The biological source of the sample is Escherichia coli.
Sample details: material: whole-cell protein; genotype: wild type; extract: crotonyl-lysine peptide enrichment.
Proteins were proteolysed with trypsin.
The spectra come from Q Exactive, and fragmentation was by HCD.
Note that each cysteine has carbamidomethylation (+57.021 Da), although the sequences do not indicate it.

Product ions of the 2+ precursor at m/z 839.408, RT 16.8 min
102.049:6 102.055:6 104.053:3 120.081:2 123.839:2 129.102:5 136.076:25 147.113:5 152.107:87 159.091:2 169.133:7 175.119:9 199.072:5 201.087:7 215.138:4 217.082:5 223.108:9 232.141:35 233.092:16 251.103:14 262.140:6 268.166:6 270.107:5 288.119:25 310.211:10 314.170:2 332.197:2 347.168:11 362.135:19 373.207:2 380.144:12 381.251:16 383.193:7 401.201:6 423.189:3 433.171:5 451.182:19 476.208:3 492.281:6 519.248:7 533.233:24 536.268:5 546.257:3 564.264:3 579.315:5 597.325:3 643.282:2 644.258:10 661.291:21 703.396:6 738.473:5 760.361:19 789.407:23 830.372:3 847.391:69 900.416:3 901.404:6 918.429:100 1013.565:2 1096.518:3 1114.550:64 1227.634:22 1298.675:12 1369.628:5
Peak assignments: 175.119 y(1) +R | 232.141 y(2) +G | 347.168 y(3) +D | 476.208 y(4) +E | 533.233 y(5) +G | 661.291 y(6) +Q | 760.361 y(7) +V | 847.391 y(8) +S | 918.429 y(9) +A | 1114.550 y(10) +K[Crotonyl] | 1227.634 y(11) +L | 1298.675 y(12) +A | 251.103 b(2) +YS | 380.144 b(3) +E | 451.182 b(4) +A | 564.264 b(5) +L | 643.282 y(6)-H2O | 644.258 y(6)-NH3 | 830.372 y(8)-NH3 | 900.416 y(9)-H2O | 901.404 y(9)-NH3 | 233.092 b(2)-H2O | 362.135 b(3)-H2O | 433.171 b(4)-H2O | 546.257 b(5)-H2O | 223.108 a(2) | 423.189 a(4) | 199.072 int(SE-H2O) | 201.087 int(EA) | 217.082 int(SE) | 268.166 int(K[Crotonyl]A) | 270.107 int(SEA-H2O) | 288.119 int(SEA) | 310.211 int(LK[Crotonyl]) | 314.170 int(EAL) | 381.251 int(ALK[Crotonyl]) | 401.201 int(SEAL) | 102.055 imm. E | 136.076 imm. Y
Rank 1: YSEALK[Crotonyl]ASVQGEDGR, high, 99%
Mods: crotonylation on K6 | Formula: C71H112N20O27 | Monoisotopic mass: 1676.8006 Da | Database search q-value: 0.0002 | Protein's organism: Escherichia coli | Observed mass: 1676.801 Da